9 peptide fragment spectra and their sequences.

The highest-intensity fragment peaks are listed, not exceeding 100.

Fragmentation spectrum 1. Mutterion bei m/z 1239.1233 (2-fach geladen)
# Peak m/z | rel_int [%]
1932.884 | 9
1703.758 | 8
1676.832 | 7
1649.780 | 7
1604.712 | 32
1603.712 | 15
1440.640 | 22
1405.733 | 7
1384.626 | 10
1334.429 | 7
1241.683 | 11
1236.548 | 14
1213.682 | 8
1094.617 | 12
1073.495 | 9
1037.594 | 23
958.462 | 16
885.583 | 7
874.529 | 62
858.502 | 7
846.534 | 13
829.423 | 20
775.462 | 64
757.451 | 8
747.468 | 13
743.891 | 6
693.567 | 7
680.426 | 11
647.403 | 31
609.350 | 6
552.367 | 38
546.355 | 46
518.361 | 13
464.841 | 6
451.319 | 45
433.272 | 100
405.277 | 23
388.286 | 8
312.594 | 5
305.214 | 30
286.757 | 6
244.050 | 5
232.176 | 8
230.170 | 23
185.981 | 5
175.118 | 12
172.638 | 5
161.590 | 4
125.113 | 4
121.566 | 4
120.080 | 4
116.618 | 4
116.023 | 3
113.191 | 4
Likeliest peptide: [+304.2071]-QITQVYGFYDEC[+45.9877]QTK[+304.2071] (confidence 0.90)
Protein match: Serine/threonine-protein phosphatase 6 catalytic subunit (Ppp6c, Q9CQR6)
Explained peaks:
* 120.080 = immonium F
* 305.214 = intact tag
* 405.277 = a1+
* 433.272 = b1+
* 451.319 = y1+
* 518.361 = a2+
* 546.355 = b2+
* 552.367 = y2+
* 647.403 = b3+
* 680.426 = y3+
* 747.468 = a4+
* 757.451 = b4-H2O+
* 775.462 = b4+
* 829.423 = y4+
* 846.534 = a5+
* 874.529 = b5+
* 958.462 = y5+
* 1037.594 = b6+
* 1073.495 = y6+
* 1094.617 = b7+
* 1213.682 = a8+
* 1236.548 = y7+
* 1241.683 = b8+
* 1440.640 = y9+
* 1603.712 = y10+

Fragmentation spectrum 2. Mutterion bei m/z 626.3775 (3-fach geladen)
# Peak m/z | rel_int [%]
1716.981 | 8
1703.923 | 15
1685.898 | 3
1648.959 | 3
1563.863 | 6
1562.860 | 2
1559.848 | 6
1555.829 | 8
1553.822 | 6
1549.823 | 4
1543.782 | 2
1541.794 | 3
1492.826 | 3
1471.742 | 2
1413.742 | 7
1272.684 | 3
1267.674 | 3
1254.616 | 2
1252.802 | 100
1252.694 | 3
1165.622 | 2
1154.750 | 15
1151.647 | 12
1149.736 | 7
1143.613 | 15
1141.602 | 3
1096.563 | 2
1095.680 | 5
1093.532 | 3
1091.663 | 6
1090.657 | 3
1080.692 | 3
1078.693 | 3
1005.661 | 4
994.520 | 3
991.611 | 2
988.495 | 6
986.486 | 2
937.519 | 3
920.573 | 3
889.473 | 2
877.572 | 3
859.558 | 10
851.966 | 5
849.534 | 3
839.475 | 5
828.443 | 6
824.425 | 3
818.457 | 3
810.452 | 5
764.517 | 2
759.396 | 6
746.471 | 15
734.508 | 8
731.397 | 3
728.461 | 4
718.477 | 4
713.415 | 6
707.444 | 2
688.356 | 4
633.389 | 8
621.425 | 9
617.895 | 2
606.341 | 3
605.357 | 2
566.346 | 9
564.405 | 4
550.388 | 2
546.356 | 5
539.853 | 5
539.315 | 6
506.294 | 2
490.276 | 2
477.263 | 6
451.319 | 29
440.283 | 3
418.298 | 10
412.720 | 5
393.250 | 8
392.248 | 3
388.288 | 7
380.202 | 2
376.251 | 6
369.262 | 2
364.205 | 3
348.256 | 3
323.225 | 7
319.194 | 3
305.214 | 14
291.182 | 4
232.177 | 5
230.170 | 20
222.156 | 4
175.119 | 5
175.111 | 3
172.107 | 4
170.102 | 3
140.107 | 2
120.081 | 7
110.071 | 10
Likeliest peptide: [+304.2071]-K[+304.2071]C[+45.9877]AADLGLK[+304.2071] (confidence 0.90)
Protein match: Adenosine 5'-monophosphoramidase HINT1 (Hint1, P70349)
Explained peaks:
* 305.214 = intact tag
* 369.262 = b1++
* 451.319 = y1+
* 564.405 = y2+
* 621.425 = y3+
* 734.508 = y4+
* 849.534 = y5+
* 920.573 = y6+
* 991.611 = y7+
* 1143.613 = b5+

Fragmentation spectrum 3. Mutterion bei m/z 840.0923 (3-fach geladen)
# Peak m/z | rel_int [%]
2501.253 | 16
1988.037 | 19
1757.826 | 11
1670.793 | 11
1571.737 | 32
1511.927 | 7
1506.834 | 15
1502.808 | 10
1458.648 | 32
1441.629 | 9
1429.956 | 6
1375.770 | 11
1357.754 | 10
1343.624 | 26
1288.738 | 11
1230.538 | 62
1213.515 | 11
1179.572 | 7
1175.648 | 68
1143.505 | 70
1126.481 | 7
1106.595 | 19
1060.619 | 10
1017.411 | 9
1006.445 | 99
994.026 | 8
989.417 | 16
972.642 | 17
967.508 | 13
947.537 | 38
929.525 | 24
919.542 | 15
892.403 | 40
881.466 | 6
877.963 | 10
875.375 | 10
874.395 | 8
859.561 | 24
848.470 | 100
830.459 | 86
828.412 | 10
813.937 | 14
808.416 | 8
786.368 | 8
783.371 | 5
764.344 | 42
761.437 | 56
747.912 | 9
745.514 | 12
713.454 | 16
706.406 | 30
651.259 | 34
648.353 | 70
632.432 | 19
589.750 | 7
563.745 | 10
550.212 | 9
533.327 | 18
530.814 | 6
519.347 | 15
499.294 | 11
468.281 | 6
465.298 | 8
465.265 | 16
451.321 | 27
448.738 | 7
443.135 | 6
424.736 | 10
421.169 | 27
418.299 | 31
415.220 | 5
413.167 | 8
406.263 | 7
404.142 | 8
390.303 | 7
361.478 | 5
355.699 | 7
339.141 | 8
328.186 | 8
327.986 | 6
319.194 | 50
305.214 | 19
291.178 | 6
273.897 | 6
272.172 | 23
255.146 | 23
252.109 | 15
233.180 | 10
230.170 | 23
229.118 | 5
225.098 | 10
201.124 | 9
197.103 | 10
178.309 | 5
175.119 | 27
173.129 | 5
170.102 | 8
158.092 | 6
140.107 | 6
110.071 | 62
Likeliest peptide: [+304.2071]-LDDLSVLDLSHNQLTEC[+45.9877]PR (confidence 0.90)
Protein match: Protein flightless-1 homolog (Flii, Q9JJ28)
Explained peaks:
* 110.071 = immonium H
* 158.092 = y1-NH3+
* 173.129 = int(LS-CO)
* 175.119 = y1+
* 197.103 = int(SH-CO)
* 201.124 = int(LS)
* 225.098 = int(SH)
* 229.118 = int(DL)
* 252.109 = int(HN)
* 255.146 = y2-NH3+
* 272.172 = y2+
* 305.214 = intact tag
* 328.186 = int(VLD)
* 339.141 = int(SHN)
* 390.303 = a1+
* 404.142 = y3-NH3+
* 415.220 = int(DLSV)
* 418.299 = b1+
* 421.169 = y3+
* 533.327 = b2+
* 550.212 = y4+
* 563.745 = y9-NH3++
* 648.353 = b3+
* 651.259 = y5+
* 747.912 = b11-H2O++
* 761.437 = b4+
* 764.344 = y6+
* 786.368 = y13++
* 813.937 = b12++
* 830.459 = b5-H2O+
* 848.470 = b5+
* 874.395 = y7-H2O+
* 875.375 = y7-NH3+
* 877.963 = b13++
* 892.403 = y7+
* 919.542 = a6+
* 929.525 = b6-H2O+
* 947.537 = b6+
* 989.417 = y8-NH3+
* 1006.445 = y8+
* 1060.619 = b7+
* 1126.481 = y9-NH3+
* 1143.505 = y9+
* 1175.648 = b8+
* 1213.515 = y10-NH3+
* 1230.538 = y10+
* 1288.738 = b9+
* 1343.624 = y11+
* 1357.754 = b10-H2O+
* 1375.770 = b10+
* 1441.629 = y12-NH3+
* 1458.648 = y12+
* 1571.737 = y13+
* 1670.793 = y14+
* 1757.826 = y15+

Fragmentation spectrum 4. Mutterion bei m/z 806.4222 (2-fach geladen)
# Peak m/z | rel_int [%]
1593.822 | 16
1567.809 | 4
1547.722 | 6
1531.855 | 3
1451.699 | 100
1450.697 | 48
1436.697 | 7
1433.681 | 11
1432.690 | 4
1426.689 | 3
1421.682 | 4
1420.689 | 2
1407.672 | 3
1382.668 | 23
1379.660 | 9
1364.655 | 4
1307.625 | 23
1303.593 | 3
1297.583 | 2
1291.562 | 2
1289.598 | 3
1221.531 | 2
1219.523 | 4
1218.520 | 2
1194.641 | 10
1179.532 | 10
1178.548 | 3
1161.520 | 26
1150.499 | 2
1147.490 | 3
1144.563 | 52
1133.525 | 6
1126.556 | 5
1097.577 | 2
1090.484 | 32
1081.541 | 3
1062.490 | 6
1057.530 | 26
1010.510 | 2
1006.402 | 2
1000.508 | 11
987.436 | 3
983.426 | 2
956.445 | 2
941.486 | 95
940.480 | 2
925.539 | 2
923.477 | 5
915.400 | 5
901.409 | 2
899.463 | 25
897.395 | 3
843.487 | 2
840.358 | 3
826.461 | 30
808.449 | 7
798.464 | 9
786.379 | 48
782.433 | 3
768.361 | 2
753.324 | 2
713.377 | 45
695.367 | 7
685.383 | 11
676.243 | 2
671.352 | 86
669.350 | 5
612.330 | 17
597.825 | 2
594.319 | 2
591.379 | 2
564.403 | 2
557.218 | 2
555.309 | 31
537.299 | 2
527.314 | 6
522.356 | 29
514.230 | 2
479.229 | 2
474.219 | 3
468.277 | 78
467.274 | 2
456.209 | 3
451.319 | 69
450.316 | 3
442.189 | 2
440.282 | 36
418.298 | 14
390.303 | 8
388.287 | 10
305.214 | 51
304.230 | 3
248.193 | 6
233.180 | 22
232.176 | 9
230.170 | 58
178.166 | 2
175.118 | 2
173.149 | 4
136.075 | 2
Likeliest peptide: [+304.2071]-YSGTLDC[+45.9877]AK[+304.2071] (confidence 0.90)
Protein match: Mitochondrial carnitine/acylcarnitine carrier protein (Slc25a20, Q9Z2Z6)
Explained peaks:
* 136.075 = immonium Y
* 305.214 = intact tag
* 440.282 = a1+
* 451.319 = y1+
* 468.277 = b1+
* 522.356 = y2+
* 527.314 = a2+
* 537.299 = b2-H2O+
* 555.309 = b2+
* 594.319 = b3-H2O+
* 612.330 = b3+
* 671.352 = y3+
* 685.383 = a4+
* 695.367 = b4-H2O+
* 713.377 = b4+
* 768.361 = y4-H2O+
* 786.379 = y4+
* 798.464 = a5+
* 808.449 = b5-H2O+
* 826.461 = b5+
* 899.463 = y5+
* 923.477 = b6-H2O+
* 941.486 = b6+
* 1000.508 = y6+
* 1057.530 = y7+
* 1062.490 = a7+
* 1090.484 = b7+
* 1126.556 = y8-H2O+
* 1133.525 = a8+
* 1144.563 = y8+
* 1161.520 = b8+

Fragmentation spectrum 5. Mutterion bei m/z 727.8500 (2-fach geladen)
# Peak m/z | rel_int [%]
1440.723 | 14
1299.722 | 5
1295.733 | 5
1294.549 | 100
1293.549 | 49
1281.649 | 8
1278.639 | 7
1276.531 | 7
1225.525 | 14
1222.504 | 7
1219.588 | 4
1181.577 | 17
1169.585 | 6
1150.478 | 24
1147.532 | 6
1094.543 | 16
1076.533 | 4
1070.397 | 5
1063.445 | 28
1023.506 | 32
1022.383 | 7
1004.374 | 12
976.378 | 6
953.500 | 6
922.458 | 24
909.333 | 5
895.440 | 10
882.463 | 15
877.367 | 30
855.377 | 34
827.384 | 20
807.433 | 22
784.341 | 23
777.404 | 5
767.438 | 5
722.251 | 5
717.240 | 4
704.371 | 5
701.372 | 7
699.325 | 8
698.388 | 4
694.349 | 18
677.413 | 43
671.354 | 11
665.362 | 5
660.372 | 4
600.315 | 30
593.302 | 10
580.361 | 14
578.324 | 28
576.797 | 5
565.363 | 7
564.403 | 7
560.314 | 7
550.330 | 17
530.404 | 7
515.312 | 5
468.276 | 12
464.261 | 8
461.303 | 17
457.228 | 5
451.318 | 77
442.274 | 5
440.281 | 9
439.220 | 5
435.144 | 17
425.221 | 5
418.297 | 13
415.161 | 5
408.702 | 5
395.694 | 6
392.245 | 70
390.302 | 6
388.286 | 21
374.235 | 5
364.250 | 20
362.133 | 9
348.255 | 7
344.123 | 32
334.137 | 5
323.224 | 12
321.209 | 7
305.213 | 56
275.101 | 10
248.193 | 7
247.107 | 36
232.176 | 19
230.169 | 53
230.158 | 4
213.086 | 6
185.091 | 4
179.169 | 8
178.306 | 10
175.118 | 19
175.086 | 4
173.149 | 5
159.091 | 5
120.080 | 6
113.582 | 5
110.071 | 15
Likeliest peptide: [+304.2071]-SWC[+45.9877]GAC[+45.9877]K[+304.2071] (confidence 0.90)
Protein match: Thioredoxin domain-containing protein 12 (Txndc12, Q9CQU0)
Explained peaks:
* 159.091 = immonium W
* 305.213 = intact tag
* 364.250 = a1+
* 392.245 = b1+
* 451.318 = y1+
* 550.330 = a2+
* 560.314 = b2-H2O+
* 578.324 = b2+
* 600.315 = y2+
* 671.354 = y3+
* 699.325 = a3+
* 784.341 = b4+
* 827.384 = a5+
* 855.377 = b5+
* 877.367 = y5+
* 976.378 = a6+
* 1004.374 = b6+
* 1063.445 = y6+

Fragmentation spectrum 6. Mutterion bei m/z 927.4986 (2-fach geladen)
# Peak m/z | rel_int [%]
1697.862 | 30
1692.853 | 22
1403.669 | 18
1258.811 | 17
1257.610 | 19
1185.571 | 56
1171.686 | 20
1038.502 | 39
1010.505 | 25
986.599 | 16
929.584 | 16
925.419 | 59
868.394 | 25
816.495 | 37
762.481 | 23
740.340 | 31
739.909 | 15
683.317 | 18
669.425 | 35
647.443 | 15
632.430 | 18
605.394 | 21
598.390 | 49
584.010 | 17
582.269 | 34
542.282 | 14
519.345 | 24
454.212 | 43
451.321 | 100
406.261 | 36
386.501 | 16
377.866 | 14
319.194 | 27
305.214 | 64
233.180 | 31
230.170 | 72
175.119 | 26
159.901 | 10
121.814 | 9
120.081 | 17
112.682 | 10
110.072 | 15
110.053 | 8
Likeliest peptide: [+304.2071]-C[+45.9877]QTGQGIFAFK[+304.2071] (confidence 0.90)
Explained peaks:
* 120.081 = immonium F
* 305.214 = intact tag
* 451.321 = y1+
* 454.212 = b1+
* 582.269 = b2+
* 598.390 = y2+
* 669.425 = y3+
* 683.317 = b3+
* 740.340 = b4+
* 816.495 = y4+
* 868.394 = b5+
* 925.419 = b6+
* 929.584 = y5+
* 986.599 = y6+
* 1010.505 = a7+
* 1038.502 = b7+
* 1171.686 = y8+
* 1185.571 = b8+
* 1403.669 = b10+

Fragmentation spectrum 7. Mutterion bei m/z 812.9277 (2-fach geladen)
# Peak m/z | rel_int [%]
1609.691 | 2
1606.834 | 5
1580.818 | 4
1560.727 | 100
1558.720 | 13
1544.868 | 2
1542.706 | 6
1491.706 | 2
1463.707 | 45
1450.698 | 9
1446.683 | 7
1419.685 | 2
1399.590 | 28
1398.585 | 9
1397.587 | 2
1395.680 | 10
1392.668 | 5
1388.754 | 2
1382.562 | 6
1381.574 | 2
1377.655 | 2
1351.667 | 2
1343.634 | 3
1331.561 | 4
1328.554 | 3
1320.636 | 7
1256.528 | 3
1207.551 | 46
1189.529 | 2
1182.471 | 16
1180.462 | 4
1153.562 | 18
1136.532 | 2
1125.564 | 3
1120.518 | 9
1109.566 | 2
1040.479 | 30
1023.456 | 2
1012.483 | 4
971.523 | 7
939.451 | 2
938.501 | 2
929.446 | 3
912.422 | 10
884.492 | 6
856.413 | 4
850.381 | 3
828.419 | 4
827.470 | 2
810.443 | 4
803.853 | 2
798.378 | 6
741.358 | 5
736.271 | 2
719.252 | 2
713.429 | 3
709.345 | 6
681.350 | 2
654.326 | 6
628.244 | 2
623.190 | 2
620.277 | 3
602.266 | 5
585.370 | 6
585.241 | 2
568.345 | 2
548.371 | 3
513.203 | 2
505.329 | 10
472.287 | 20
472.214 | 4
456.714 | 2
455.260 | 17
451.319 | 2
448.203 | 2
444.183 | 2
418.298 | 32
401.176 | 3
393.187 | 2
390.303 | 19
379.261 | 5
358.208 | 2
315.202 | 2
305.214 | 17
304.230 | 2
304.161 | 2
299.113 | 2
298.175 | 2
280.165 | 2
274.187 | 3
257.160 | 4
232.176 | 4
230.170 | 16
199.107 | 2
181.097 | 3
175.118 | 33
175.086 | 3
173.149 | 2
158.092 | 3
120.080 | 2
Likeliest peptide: [+304.2071]-ISC[+45.9877]SGNQLPTVR (confidence 0.90)
Protein match: Collagen alpha-3(VI) chain (Col6a3, E9PWQ3)
Explained peaks:
* 158.092 = y1-NH3+
* 175.118 = y1+
* 181.097 = int(PT-H2O)
* 199.107 = int(PT)
* 257.160 = y2-NH3+
* 274.187 = y2+
* 280.165 = int(PTV-H2O)
* 298.175 = int(PTV)
* 305.214 = intact tag
* 358.208 = y3-NH3+
* 390.303 = a1+
* 418.298 = b1+
* 455.260 = y4-NH3+
* 472.287 = y4+
* 505.329 = b2+
* 568.345 = y5-NH3+
* 585.370 = y5+
* 654.326 = b3+
* 713.429 = y6+
* 741.358 = b4+
* 798.378 = b5+
* 810.443 = y7-NH3+
* 827.470 = y7+
* 884.492 = y8+
* 912.422 = b6+
* 971.523 = y9+
* 1012.483 = a7+
* 1023.456 = b7-NH3+
* 1040.479 = b7+
* 1120.518 = y10+
* 1125.564 = a8+
* 1136.532 = b8-NH3+
* 1153.562 = b8+
* 1207.551 = y11+
* 1351.667 = b10+

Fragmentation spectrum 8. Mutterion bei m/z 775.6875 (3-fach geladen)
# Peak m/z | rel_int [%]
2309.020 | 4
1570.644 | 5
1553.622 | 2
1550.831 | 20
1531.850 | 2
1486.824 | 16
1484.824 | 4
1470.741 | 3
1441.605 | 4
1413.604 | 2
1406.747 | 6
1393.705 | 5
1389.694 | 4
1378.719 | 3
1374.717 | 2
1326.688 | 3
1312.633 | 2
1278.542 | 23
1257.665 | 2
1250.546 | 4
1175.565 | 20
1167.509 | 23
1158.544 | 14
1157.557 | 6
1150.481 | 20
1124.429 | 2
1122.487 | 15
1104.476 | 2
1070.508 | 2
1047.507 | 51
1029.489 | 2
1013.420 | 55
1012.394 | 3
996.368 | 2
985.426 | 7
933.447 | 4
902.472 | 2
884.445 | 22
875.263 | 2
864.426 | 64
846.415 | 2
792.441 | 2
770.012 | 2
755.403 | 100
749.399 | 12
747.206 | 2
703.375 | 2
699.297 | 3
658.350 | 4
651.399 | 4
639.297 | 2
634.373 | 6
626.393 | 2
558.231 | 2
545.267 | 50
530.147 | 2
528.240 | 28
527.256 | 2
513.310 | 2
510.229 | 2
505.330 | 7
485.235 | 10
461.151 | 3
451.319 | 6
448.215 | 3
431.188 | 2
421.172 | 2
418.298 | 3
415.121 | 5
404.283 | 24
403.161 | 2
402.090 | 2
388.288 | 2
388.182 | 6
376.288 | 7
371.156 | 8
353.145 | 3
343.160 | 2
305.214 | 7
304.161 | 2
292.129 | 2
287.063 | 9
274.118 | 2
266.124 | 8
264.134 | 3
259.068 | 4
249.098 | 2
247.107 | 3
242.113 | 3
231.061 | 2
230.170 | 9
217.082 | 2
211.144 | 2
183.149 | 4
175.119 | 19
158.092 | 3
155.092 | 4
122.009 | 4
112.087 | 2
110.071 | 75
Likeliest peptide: [+304.2071]-VTEDDC[+45.9877]HQYEPIPGSER (confidence 0.90)
Protein match: Complement component C8 alpha chain (C8a, Q8K182)
Explained peaks:
* 110.071 = immonium H
* 112.087 = immonium R-NH3
* 158.092 = y1-NH3+
* 175.119 = y1+
* 183.149 = int(PI-CO)
* 211.144 = int(PI)
* 217.082 = int(SE)
* 231.061 = int(DD)
* 242.113 = int(PGS)
* 259.068 = int(C[+45.9877]H-CO)
* 264.134 = y5-H2O++
* 266.124 = int(HQ)
* 287.063 = int(C[+45.9877]H)
* 292.129 = int(QY)
* 304.161 = y2+
* 305.214 = intact tag
* 371.156 = int(PGSE)
* 376.288 = a1+
* 402.090 = int(DC[+45.9877]H)
* 403.161 = int(QYE-H2O)
* 404.283 = b1+
* 415.121 = int(C[+45.9877]HQ)
* 421.172 = int(QYE)
* 431.188 = y4-NH3+
* 448.215 = y4+
* 461.151 = int(TEDD)
* 505.330 = b2+
* 527.256 = y5-H2O+
* 528.240 = y5-NH3+
* 530.147 = int(DC[+45.9877]HQ)
* 545.267 = y5+
* 558.231 = int(HQYE)
* 634.373 = b3+
* 658.350 = y6+
* 749.399 = b4+
* 755.403 = y7+
* 770.012 = parent-NH3+++
* 846.415 = b5-H2O+
* 864.426 = b5+
* 884.445 = y8+
* 985.426 = a6+
* 1013.420 = b6+
* 1029.489 = y9-H2O+
* 1047.507 = y9+
* 1122.487 = a7+
* 1150.481 = b7+
* 1157.557 = y10-H2O+
* 1158.544 = y10-NH3+
* 1175.565 = y10+
* 1250.546 = a8+
* 1278.542 = b8+
* 1312.633 = y11+
* 1413.604 = a9+
* 1441.605 = b9+
* 1553.622 = b10-NH3+
* 1570.644 = b10+

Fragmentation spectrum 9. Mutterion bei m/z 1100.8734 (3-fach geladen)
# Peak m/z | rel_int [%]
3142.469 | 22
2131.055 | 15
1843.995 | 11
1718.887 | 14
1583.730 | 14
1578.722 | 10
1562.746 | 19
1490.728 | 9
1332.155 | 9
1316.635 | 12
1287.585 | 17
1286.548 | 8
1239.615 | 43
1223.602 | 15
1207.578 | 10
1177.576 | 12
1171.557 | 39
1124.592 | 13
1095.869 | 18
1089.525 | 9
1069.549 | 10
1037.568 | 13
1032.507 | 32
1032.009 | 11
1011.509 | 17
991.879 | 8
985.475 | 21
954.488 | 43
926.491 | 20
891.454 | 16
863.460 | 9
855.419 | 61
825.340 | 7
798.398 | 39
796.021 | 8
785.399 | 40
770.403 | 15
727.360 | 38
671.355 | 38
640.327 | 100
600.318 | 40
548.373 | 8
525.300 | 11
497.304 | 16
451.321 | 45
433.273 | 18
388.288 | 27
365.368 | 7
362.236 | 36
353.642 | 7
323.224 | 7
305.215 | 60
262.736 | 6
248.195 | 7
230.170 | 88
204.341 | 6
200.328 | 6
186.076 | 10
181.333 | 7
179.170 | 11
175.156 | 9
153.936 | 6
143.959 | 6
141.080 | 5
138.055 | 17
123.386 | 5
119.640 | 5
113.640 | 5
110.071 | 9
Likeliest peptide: [+304.2071]-GYDSAGVGLDGGNDK[+304.2071]DWEANAC[+45.9877]K[+304.2071] (confidence 0.90)
Protein match: Glutamine--fructose-6-phosphate aminotransferase [isomerizing] 1 (Gfpt1, P47856)
Explained peaks:
* 305.215 = intact tag
* 362.236 = b1+
* 451.321 = y1+
* 497.304 = a2+
* 525.300 = b2+
* 600.318 = y2+
* 640.327 = b3+
* 671.355 = y3+
* 727.360 = b4+
* 770.403 = a5+
* 785.399 = y4+
* 798.398 = b5+
* 855.419 = b6+
* 863.460 = int(K[+304.2071]DWE)
* 926.491 = a7+
* 954.488 = b7+
* 985.475 = y6+
* 1011.509 = b8+
* 1124.592 = b9+
* 1171.557 = y7+
* 1223.602 = y17++
* 1239.615 = b10+
* 1718.887 = y9+

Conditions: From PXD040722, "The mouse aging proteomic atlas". The sample was prepared from Mus musculus. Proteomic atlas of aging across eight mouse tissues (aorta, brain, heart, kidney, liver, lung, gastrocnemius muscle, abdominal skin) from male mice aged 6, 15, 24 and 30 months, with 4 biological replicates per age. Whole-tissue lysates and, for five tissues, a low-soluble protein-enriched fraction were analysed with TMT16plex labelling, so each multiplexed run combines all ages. Peptides were generated by digestion with trypsin. Acquisition was done on Orbitrap Fusion Lumos.